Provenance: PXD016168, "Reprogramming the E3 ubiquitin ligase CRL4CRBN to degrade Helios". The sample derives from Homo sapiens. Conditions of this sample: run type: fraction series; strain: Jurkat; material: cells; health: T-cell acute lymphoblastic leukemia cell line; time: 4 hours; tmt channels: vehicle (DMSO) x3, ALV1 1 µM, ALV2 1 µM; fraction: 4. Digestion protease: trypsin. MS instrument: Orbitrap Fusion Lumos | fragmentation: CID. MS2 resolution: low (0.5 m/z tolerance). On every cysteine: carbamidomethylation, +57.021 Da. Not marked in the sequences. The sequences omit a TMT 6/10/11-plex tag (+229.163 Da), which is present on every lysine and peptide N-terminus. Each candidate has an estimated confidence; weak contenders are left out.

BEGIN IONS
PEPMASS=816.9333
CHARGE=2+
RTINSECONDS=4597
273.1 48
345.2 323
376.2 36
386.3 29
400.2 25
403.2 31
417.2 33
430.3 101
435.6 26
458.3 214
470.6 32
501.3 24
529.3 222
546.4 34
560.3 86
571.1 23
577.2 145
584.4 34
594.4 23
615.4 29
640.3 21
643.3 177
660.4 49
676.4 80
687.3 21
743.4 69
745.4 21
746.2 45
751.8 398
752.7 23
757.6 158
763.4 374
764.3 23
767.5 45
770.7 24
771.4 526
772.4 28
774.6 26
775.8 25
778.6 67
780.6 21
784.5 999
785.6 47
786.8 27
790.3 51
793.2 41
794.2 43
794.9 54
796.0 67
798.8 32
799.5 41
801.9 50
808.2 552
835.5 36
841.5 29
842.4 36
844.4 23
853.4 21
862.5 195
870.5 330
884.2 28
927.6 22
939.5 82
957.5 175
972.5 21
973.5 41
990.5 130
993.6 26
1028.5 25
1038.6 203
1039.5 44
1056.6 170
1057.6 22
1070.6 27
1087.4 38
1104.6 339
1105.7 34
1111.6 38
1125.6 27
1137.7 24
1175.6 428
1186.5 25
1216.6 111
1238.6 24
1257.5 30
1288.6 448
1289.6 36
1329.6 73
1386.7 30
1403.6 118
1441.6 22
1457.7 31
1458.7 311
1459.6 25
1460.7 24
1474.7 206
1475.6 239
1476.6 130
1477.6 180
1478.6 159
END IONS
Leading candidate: DLANQVSVCLER
Chance of being right: 99%
PTMs: only the fixed ones
Molecular formula: C65[13C]4H118N19[15N]O23S
Precursor mass error: +1.0 ppm
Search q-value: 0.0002
Source protein: Nuclear receptor coactivator 4 (NCOA4, Q13772)
Protein positions: 113-124
Protein's organism: Homo sapiens
Measured neutral mass: 1631.852 Da
Residues whose order the peaks leave open: none
Ion assignments: {"b1": 345.2, "y3-NH3": 400.2, "y3": 417.2, "a2": 430.3, "b2": 458.3, "a3": 501.3, "b3": 529.3, "y4-NH3": 560.3, "y4": 577.2, "a4": 615.4, "b4": 643.3, "y5": 676.4, "a5": 743.4, "y6-H2O": 745.4, "y6": 763.4, "y6 13C": 764.3, "b5": 771.4, "b5 13C": 772.4, "precursor-H2O²⁺": 808.2, "a6": 842.4, "y7-H2O": 844.4, "b6-NH3": 853.4, "y7": 862.5, "b6": 870.5, "b7-H2O": 939.5, "b7": 957.5, "y8-H2O": 972.5, "y8-NH3": 973.5, "y8": 990.5, "b8-H2O": 1038.6, "b8": 1056.6, "b8 13C": 1057.6, "y9": 1104.6, "y9 13C": 1105.7, "y10": 1175.6, "b9": 1216.6, "y11": 1288.6, "y11 13C": 1289.6, "b10": 1329.6, "b11-NH3": 1441.6, "b11": 1458.7, "b11 13C": 1459.6}